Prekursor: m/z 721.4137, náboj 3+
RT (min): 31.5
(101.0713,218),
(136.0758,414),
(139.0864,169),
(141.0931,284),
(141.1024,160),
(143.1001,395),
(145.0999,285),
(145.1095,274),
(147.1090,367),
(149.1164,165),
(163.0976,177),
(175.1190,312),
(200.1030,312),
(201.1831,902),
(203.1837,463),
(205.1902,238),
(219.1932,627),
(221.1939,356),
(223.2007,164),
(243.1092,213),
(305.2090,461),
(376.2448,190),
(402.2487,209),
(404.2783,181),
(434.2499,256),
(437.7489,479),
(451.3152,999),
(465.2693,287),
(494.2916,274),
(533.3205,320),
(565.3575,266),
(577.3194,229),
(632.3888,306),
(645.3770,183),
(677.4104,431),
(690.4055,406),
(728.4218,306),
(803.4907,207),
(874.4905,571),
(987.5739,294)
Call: [+304.2054]-Q[+0.9840]VVNQLIAAGAN[+0.9840]PEK[+304.2054] (70%); else [+304.2054]-Q[+0.9840]VVNQLIAAGANPEK[+304.2054] with an M+1 precursor (25%)
The extra dalton could be deamidation or an isotope peak.
Taxon: Microcystis aeruginosa
Observed mass: 2161.219 Da
Ion assignments for the first candidate: 101.0713 (Q immonium); 200.1030 (internal AAG); 305.2090 (whole tag); 434.2499 (b1+); 451.3152 (y1+); 533.3205 (b2+); 632.3888 (b3+); 677.4104 (y3+); 728.4218 (b4-H2O+); 874.4905 (b5+); 987.5739 (b6+)

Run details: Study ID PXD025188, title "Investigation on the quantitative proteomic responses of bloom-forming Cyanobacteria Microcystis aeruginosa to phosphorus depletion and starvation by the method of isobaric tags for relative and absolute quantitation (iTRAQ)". The analysed material came from Microcystis aeruginosa. Recorded for this sample: strain: FACHB-905; material: cells; medium: BG-11 with varied phosphorus; time: 7 days; mixed conditions: phosphorus 5.4 mg/L (2 replicates), 0.054 mg/L (3 replicates), 0 mg/L (3 replicates); fraction: SCX fraction 5. The proteins had been digested by trypsin. The spectra come from Q Exactive HF, and fragmentation was by HCD.